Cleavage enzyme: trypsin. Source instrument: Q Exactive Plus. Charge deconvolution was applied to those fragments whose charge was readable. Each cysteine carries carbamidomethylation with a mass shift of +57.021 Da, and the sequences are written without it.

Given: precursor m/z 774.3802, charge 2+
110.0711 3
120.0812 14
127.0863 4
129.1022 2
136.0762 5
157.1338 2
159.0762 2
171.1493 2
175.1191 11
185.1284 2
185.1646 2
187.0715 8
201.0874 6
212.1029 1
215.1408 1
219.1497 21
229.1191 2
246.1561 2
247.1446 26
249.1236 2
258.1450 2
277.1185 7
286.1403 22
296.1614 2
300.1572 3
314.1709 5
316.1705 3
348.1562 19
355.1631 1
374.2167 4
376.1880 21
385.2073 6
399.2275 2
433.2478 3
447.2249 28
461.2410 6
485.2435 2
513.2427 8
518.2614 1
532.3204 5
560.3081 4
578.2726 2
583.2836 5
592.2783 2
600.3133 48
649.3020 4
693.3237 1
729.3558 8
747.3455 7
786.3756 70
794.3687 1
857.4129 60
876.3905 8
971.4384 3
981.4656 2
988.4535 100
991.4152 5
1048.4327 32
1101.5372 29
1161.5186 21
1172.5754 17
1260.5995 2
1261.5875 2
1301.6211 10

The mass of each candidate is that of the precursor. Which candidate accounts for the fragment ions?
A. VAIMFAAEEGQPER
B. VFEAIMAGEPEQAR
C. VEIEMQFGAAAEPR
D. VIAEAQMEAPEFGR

B

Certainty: 0.99
Fragment assignments: 175.1191 (y1), 246.1561 (y2), 374.2167 (y3), 600.3133 (y5), 729.3558 (y6), 786.3756 (y7), 857.4129 (y8), 988.4535 (y9), 1101.5372 (y10), 1172.5754 (y11), 1301.6211 (y12), 247.1446 (b2), 376.1880 (b3), 447.2249 (b4), 560.3081 (b5), 485.2435 (y4-H2O), 583.2836 (y5-NH3), 578.2726 (y11-NH3²⁺), 219.1497 (a2), 157.1338 (int. AI-CO), 159.0762 (int. GE-CO), 185.1284 (int. AI), 187.0715 (int. GE), 201.0874 (int. EA), 249.1236 (int. FE-CO), 277.1185 (int. FE), 296.1614 (int. EAI-H2O), 314.1709 (int. EAI), 316.1705 (int. AIM), 348.1562 (int. FEA), 355.1631 (int. PEQ), 461.2410 (int. FEAI), 120.0812 (imm F)